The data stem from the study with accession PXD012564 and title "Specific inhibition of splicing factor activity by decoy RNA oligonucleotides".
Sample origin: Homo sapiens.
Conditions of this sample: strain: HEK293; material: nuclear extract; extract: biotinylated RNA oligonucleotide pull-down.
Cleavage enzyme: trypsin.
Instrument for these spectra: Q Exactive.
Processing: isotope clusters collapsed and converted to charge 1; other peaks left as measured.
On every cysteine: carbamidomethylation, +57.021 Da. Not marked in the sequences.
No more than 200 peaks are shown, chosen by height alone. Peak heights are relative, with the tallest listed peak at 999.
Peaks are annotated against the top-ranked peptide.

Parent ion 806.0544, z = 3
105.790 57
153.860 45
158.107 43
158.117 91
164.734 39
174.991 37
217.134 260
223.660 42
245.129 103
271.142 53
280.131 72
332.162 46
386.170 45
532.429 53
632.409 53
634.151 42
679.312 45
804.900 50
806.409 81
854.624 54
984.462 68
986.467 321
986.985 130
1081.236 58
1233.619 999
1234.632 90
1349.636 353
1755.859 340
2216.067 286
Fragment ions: {"217.134": "PF-CO internal", "245.129": "PF internal", "280.131": "b3-H2O", "679.312": "y5", "986.467": "y17++", "1233.619": "y11", "1234.632": "y11 M+1", "1755.859": "y15", "2216.067": "y19"}
Proposed peptide: EAPFSEFFLDPGTSVLDTCRK
Est. probability: 90%
Mods: only the fixed ones; Molecular formula: C108H162N26O35S; Theoretical neutral mass: 2415.1417 Da; Error: -0.1 ppm; Backbone bonds with an ion: 5 of 20; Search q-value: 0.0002; Protein: Tyrosine--tRNA ligase, mitochondrial (YARS2, Q9Y2Z4); Protein positions: 395-415; Order not fixed by the main ion series: E1-A2, P3-F4, S5-E6, F7-D10, P11-L16, D17-K21